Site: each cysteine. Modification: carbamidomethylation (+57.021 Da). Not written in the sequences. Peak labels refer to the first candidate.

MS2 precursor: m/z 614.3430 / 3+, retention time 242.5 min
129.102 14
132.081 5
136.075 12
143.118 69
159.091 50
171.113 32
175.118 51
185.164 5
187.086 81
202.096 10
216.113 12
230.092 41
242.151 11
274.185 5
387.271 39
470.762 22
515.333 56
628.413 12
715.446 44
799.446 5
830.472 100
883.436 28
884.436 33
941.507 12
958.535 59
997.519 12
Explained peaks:
- 830.472: y7
- 143.118: a2
- 958.535: y8
- 515.333: y4
- 175.118: y1
- 715.446: y6
- 387.271: y3
- 171.113: b2
- 470.762: y8-H2O^2
- 628.413: y5
- 941.507: y8-NH3
- 242.151: int(IQ)
- 274.185: y2
Plausible peptides:
- GLEQTLAGIQDSLQLVR, near certain, 99%
PTMs: none
Theoretical neutral mass: 1840.0054 Da
Explained intensity: 62%
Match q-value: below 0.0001
Protein match: Membrane fusion protein (MFP) family protein (PP_0803, Q88PP5)
Position in protein: 153-169
Order not shown by the fragments: G1-L2, E3-I9

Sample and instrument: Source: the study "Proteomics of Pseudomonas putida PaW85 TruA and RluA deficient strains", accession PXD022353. Derived from Pseudomonas putida KT2440. Recorded for this sample: strain: PaW85 (KT2440 isogenic); material: whole cells; genotype: wild type; medium: M9 glucose + casamino acids; time: mid-log phase. Digestion was done with trypsin. Data were collected on LTQ Orbitrap XL.